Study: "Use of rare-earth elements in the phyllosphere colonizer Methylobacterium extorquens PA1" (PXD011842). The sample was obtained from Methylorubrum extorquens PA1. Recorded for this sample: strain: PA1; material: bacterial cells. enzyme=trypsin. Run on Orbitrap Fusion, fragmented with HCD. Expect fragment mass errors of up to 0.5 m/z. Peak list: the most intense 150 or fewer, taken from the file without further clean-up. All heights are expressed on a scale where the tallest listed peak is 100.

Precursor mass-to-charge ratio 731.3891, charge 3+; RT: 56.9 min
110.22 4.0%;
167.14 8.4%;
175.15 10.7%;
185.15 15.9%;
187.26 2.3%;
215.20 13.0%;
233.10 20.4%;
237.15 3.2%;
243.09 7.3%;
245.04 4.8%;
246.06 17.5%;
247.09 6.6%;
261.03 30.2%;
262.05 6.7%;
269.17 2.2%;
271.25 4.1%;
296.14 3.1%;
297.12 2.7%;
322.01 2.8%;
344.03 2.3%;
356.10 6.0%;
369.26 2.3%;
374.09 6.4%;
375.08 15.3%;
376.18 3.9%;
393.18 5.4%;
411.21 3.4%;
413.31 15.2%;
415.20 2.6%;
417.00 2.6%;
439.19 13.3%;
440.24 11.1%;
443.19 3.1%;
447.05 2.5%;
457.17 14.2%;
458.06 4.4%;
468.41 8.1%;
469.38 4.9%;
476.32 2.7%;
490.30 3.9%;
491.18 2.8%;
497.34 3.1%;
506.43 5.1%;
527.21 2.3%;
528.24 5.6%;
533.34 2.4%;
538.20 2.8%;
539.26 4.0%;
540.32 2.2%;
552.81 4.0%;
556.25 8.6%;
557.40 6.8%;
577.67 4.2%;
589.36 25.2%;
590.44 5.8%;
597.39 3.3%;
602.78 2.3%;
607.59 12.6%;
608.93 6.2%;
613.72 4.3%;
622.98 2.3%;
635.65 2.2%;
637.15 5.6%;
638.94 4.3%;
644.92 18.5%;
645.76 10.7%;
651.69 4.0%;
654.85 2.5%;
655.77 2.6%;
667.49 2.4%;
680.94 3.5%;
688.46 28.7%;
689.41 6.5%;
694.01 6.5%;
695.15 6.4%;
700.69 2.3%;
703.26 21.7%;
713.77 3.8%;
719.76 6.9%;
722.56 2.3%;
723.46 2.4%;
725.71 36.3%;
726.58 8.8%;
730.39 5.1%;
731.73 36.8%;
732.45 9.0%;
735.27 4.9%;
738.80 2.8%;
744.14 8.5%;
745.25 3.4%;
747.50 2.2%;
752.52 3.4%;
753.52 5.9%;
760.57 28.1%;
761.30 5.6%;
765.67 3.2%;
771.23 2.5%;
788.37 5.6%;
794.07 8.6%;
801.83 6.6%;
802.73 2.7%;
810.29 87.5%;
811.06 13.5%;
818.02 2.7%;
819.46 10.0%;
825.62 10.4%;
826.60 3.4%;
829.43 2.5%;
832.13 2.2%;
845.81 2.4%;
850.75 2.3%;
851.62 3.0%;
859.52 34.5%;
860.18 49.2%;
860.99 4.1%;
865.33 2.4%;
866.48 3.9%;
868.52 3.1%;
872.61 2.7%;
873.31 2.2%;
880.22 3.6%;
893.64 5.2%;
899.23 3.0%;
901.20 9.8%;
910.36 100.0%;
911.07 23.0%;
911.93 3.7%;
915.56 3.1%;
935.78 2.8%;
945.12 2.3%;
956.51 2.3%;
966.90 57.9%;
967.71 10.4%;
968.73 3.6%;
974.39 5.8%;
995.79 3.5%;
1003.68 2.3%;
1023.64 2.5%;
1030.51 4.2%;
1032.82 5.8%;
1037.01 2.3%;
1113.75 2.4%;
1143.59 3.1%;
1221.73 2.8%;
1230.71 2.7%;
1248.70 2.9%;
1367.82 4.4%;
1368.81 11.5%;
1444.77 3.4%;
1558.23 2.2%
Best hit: EMLTVVDRPVVQHVVDEAR - high, 99%
PTMs: none
Backbone bonds with an ion: 14 of 18
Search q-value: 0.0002
Species: Methylorubrum extorquens
Order taken from the database: E1-M2, P9-Q12
Assigned peaks: 175.15 (y1), 233.10 (a2), 246.06 (y2), 261.03 (b2), 374.09 (b3), 375.08 (y3), 376.18 (y3 iso1), 413.31 (y7 2+), 457.17 (b4-H2O), 458.06 (b4-H2O iso1), 490.30 (y4), 556.25 (b5-H2O), 589.36 (y5), 590.44 (y5 iso1), 644.92 (y17 3+), 688.46 (y6), 689.41 (y6 iso1), 703.26 (y12 2+), 725.71 (precursor-H2O 3+), 744.14 (b13-H2O 2+), 760.57 (y13 2+), 788.37 (b7), 810.29 (y14 2+), 825.62 (y7), 826.60 (y7 iso1), 859.52 (y15 2+), 910.36 (y16 2+), 966.90 (y17 2+), 1248.70 (y11), 1367.82 (b12)